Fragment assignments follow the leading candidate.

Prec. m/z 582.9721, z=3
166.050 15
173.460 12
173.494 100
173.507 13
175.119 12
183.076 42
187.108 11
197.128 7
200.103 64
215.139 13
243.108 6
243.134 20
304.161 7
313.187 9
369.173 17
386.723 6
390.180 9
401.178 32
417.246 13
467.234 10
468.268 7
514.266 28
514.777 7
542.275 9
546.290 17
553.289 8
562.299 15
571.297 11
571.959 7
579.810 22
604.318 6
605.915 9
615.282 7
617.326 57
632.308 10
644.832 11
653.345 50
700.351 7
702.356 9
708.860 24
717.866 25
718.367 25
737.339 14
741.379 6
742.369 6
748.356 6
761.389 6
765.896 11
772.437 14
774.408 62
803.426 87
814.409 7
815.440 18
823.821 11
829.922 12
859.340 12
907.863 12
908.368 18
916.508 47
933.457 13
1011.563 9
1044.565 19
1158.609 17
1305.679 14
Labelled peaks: 175.12 (y1 +R) | 304.16 (y2 +E) | 417.25 (y3 +I) | 546.29 (y4 +E) | 617.33 (y5 +A) | 803.43 (y6 +K(cm)) | 916.51 (y7 +I) | 1044.57 (y8 +Q) | 1158.61 (y9 +N) | 579.81 (y9^2+) | 1305.68 (y10 +F) | 653.35 (y10^2+) | 717.87 (y11^2+ +E) | 774.41 (y12^2+ +L) | 200.10 (b2 +AQ) | 313.19 (b3 +L) | 644.83 (y10-17^2+) | 708.86 (y11-18^2+) | 765.90 (y12-17^2+) | 829.92 (y13-17^2+) | 183.08 (b2-17) | 215.14 (internal LE-28) | 243.11 (internal NQ) | 243.13 (internal LE) | 390.18 (internal FNQ) | 718.37 (y11^2+ isotope)
Best candidate: AQLEFNQIK(cm)AEIER 0.75

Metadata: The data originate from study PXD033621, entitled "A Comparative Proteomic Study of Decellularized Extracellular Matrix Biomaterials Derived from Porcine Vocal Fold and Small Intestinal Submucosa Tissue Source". Sample species: Sus scrofa. Sample details: material: vocal fold; treatment: native (not decellularized). Proteins were digested with trypsin. Measured on Orbitrap Fusion.